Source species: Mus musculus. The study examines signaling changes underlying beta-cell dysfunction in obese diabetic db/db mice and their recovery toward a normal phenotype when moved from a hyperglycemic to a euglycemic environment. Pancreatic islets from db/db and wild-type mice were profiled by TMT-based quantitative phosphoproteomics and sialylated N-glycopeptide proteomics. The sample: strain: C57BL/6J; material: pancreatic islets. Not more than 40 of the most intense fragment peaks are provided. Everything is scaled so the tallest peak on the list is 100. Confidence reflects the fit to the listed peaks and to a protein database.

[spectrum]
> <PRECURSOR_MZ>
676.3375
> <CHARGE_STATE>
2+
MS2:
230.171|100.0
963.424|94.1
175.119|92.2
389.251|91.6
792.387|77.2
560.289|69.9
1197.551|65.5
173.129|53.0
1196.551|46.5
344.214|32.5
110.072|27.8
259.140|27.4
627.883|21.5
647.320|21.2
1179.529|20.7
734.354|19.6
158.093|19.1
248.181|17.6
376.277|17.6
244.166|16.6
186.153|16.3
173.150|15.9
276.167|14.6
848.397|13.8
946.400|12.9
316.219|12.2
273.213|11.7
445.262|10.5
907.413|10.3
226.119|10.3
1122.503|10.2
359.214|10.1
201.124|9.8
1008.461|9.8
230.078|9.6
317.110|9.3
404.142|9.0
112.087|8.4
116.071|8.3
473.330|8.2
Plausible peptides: {"(+229.16)-NTN(+0.98)SSNN(+0.98)LTR": 0.99}
Modified residues: a TMT 6/10/11-plex tag on the N-terminus, deamidation on N3 and deamidation on N7
Molecular formula: C50[13C]4H91N16[15N]O23
Error: +1.9 ppm
Matched intensity: 66%
Cleavages seen: 9 of 9
Order taken from the database: none
Fragment ions: immonium R-17 112.087 | y1-17 158.093 | y1 175.119 | int NN(+0.98) 230.078 | intact tag 230.171 | y2-17 259.140 | y2 276.167 | a1 316.219 | int SNN(+0.98) 317.110 | b1 344.214 | y3 389.251 | int N(+0.98)SSN 404.142 | b2 445.262 | b3 560.289 | b4 647.320 | b5 734.354 | y7 792.387 | b6 848.397 | y8 907.413 | b7-17 946.400 | b7 963.424 | y9 1008.461